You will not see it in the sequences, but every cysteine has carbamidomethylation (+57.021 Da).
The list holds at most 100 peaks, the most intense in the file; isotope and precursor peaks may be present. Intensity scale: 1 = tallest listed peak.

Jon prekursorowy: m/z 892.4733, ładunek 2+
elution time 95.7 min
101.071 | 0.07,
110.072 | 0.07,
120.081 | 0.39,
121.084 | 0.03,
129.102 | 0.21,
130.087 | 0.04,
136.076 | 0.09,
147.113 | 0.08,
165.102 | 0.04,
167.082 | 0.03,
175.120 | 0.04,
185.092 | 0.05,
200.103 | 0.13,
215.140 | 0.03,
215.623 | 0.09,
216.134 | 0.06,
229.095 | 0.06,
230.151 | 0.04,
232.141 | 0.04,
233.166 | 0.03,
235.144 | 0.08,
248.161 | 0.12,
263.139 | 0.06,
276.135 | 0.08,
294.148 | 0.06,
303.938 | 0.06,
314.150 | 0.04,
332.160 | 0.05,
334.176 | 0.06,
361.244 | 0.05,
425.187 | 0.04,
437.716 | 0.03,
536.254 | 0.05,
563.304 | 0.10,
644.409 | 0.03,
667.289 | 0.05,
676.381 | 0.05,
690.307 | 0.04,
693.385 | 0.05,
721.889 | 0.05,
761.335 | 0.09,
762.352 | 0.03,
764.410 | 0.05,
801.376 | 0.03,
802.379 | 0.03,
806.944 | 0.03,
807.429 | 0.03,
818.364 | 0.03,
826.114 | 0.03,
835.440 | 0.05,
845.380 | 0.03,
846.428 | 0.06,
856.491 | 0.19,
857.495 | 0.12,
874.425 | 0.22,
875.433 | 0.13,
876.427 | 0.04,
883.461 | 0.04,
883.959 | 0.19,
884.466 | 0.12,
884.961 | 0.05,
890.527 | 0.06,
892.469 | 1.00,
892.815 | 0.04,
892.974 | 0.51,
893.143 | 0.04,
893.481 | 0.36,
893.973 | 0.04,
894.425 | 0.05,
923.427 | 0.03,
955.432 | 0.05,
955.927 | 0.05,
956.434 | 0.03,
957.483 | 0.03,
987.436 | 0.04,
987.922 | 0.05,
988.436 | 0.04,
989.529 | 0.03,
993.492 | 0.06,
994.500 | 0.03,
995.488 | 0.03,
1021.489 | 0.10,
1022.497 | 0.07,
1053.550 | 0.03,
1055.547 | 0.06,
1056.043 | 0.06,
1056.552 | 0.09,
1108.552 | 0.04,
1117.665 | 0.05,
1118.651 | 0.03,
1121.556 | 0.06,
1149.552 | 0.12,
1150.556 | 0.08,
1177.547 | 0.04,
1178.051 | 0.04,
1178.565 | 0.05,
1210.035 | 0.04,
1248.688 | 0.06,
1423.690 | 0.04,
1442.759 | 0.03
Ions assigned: 892.469 precursor^2+, 892.974 precursor^2+ M+1, 893.481 precursor^2+ M+2, 129.102 y1-18, 883.959 precursor-17^2+, 884.466 precursor-17^2+ M+1, 248.161 y2, 563.304 y5, 147.113 y1, 110.072 H immonium, 1248.688 y11, 890.527 y8, 229.095 b3, 361.244 y3, 1117.665 y10, 676.381 y6, 693.385 y12^2+, 536.254 b6, 894.425 b9, 884.961 precursor-17^2+ M+2, 721.889 y13^2+, 667.289 b7, 835.440 y16^2+, 1423.690 b14, 230.151 y2-18, 1108.552 b11, 130.087 y1-17, 883.461 precursor-18^2+, 995.488 b10, 1442.759 y13, 806.944 y15^2+
Rank 1: NGGLGHMNITLLSDITK (almost certain)
Chemical formula: C76H130N22O25S
Theoretical neutral mass: 1782.9298 Da
Explained intensity: 47%
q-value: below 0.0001

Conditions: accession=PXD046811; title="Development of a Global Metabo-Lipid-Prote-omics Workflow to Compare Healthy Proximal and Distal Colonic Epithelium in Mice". The sample originates from Mus musculus. The sample: genotype: wild type; health: healthy. The digest was prepared with trypsin. Spectra were recorded on Q Exactive HF-X using HCD fragmentation.